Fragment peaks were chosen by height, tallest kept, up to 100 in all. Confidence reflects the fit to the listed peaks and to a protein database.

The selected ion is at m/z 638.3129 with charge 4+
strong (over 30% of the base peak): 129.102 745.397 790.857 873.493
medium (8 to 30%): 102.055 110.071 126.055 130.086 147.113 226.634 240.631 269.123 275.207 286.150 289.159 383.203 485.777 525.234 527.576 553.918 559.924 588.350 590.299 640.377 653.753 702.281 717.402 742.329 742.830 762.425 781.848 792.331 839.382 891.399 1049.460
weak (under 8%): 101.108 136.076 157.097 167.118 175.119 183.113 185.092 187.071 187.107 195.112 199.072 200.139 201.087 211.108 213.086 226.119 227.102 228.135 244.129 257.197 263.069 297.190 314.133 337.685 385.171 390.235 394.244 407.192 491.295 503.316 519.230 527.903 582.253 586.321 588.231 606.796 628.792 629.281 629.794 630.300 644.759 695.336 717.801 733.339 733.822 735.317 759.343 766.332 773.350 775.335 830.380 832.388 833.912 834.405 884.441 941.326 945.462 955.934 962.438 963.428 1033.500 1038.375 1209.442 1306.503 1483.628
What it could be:
1. ERPPPPAKPPPDEEEEDHIDKK, 0.90
Elemental formula: C111H172N30O39 | Calculated mass: 2549.2398 Da | Precursor error: -6.8 ppm | Intensity explained: 63% | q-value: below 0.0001 | Source protein: Ankyrin repeat and SAM domain-containing protein 1A (ANKS1A, Q92625) | Taxon: Homo sapiens | Observed mass: 2549.222 Da | Order not shown by the fragments: E1-R2, P11-E15, E16-D17
Ions assigned:
- 101.11: Imm-K
- 102.06: a1
- 110.07: Imm-H
- 129.10: y1-H2O
- 130.09: y1-NH3
- 147.11: y1
- 167.12: int. PP-CO
- 187.11: y3-NH3²⁺
- 195.11: int. PP
- 200.14: int. AK
- 213.09: int. PD
- 240.63: b4²⁺
- 244.13: int. DK
- 257.20: y2-H2O
- 269.12: b2-NH3
- 275.21: y2
- 286.15: b2
- 289.16: b5²⁺
- 297.19: int. PAK
- 337.69: b6²⁺
- 383.20: b3
- 390.24: y3
- 394.24: int. PPAK
- 407.19: int. PPPD
- 485.78: b9²⁺
- 491.30: int. PPPAK
- 503.32: y4
- 527.58: y13³⁺
- 559.92: y14³⁺
- 588.35: int. PPPPAK
- 640.38: y5
- 717.40: a7
- 733.82: y12-NH3²⁺
- 742.33: y12²⁺
- 742.83: y12²⁺ M+1
- 745.40: b7
- 781.85: y13-H2O²⁺
- 790.86: y13²⁺
- 830.38: y14-H2O²⁺
- 833.91: b15²⁺
- 839.38: y14²⁺
- 873.49: b8
- 884.44: y7
- 955.93: b17²⁺
Likely co-fragmented peptide: SPEAVGSEC[Carbamidomethyl]PSR [z=2] - y1 175.12, b2 185.09, b3 314.13, b4 385.17, y4 519.23, y7 792.33, y8 891.40, y9 962.44

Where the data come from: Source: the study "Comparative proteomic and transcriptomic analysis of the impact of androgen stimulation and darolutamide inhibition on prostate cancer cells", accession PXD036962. Species sampled: Homo sapiens. The sample: strain: VCaP; material: prostate cancer cell line. The digestion used trypsin. Note that the data were acquired on Q Exactive Plus with HCD fragmentation.